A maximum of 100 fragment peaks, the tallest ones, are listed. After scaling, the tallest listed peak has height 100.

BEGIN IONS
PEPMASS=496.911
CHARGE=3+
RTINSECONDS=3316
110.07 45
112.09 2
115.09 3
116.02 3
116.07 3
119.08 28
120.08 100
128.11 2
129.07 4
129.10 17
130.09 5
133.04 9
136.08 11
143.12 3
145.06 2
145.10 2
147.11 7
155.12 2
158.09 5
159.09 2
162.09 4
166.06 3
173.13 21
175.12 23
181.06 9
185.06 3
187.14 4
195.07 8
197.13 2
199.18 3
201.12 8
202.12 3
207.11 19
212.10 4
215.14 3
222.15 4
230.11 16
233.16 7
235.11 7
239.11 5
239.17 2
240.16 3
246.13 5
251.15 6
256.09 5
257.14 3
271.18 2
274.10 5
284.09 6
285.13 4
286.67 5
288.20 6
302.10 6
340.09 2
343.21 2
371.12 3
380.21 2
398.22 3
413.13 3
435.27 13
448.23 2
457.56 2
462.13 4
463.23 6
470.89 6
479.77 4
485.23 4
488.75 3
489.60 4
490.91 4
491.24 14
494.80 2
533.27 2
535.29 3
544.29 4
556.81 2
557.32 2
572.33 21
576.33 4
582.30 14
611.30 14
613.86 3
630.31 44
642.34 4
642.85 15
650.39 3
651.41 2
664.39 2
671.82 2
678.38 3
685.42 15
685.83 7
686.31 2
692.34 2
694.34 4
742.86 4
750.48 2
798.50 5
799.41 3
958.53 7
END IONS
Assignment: TQD[+57.0215]EC[+57.0215]ILHFLR
Confidence in the match: 0.80
Alternative assignments: TQDE[+57.0215]C[+57.0215]ILHFLR [0.05]
The fragments leave the site open.
Precursor neutral mass: 1487.711 Da
Fragment matches (top candidate): 175.12 -> y1 | 288.20 -> y2 | 435.27 -> y3 | 572.33 -> y4 | 286.67 -> y4^2 | 685.42 -> y5 | 343.21 -> y5^2 | 798.50 -> y6 | 958.53 -> y7 | 479.77 -> y7^2 | 544.29 -> y8^2 | 630.31 -> y9^2 | 694.34 -> y10^2 | 463.23 -> y10^3 | 230.11 -> b2 | 158.09 -> y1-NH3 | 271.18 -> y2-NH3 | 535.29 -> y8-H2O^2 | 685.83 -> y10-NH3^2 | 212.10 -> b2-H2O | 490.91 -> precursor-H2O^3 | 491.24 -> precursor-NH3^3 | 251.15 -> LH internal | 257.14 -> HF-CO internal | 284.09 -> D[+57.0215]E-H2O internal | 285.13 -> HF internal | 302.10 -> D[+57.0215]E internal | 398.22 -> LHF internal | 462.13 -> D[+57.0215]EC[+57.0215] internal | 110.07 -> imm H | 112.09 -> imm R-NH3 | 120.08 -> imm F | 133.04 -> imm C(cam)

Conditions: Species sampled: Homo sapiens. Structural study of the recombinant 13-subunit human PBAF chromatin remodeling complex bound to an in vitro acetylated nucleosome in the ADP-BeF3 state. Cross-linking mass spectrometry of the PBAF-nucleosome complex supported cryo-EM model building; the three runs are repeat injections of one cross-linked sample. The sample: strain: Expi293F; material: purified recombinant PBAF complex bound to acetylated nucleosome; treatment: DSS cross-linking with ADP-BeF3. Cleaved with trypsin. Run on Q Exactive, fragmented with HCD.